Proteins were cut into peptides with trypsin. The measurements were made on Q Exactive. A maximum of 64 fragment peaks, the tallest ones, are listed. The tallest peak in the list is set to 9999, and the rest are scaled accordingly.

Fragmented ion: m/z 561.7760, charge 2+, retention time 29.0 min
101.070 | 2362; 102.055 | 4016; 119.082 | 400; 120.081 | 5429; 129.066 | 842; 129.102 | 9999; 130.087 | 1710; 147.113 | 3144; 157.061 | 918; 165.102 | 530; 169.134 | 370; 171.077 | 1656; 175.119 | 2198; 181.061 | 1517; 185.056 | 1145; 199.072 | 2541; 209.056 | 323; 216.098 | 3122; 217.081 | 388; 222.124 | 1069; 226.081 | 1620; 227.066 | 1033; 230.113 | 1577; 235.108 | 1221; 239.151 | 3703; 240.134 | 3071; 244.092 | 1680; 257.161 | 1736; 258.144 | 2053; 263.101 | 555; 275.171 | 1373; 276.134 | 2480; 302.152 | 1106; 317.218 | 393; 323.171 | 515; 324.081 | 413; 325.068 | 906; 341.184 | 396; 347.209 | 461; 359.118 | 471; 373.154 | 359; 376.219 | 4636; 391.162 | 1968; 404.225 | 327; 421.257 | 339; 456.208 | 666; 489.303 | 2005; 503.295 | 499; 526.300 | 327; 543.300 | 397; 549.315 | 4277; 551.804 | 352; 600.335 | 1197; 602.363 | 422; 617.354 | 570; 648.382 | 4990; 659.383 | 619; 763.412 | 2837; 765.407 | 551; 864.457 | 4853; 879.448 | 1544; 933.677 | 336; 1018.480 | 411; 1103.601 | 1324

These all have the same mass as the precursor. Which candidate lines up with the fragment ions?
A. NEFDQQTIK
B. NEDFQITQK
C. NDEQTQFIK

Answer: B
Per candidate, the matched b and y ions number 6 for A, 8 for B and 2 for C.

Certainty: 0.99
Marked peaks: 101.070 is immonium Q; 102.055 is immonium E; 120.081 is immonium F; 129.102 is y1-H2O+; 130.087 is y1-NH3+; 147.113 is y1+; 216.098 is a2+; 226.081 is b2-H2O+; 227.066 is b2-NH3+; 244.092 is b2+; 258.144 is y2-NH3+; 275.171 is y2+; 359.118 is b3+; 376.219 is y3+; 391.162 is internal DFQ; 489.303 is y4+; 600.335 is y5-NH3+; 617.354 is y5+; 879.448 is y7+
Apparently also in the isolation window: QKTDVGAFVR (2+), giving 175.119 is y1+; 257.161 is b2+; 421.257 is y3+; 549.315 is y5+; 648.382 is y6+; 763.412 is y7+; 864.457 is y8+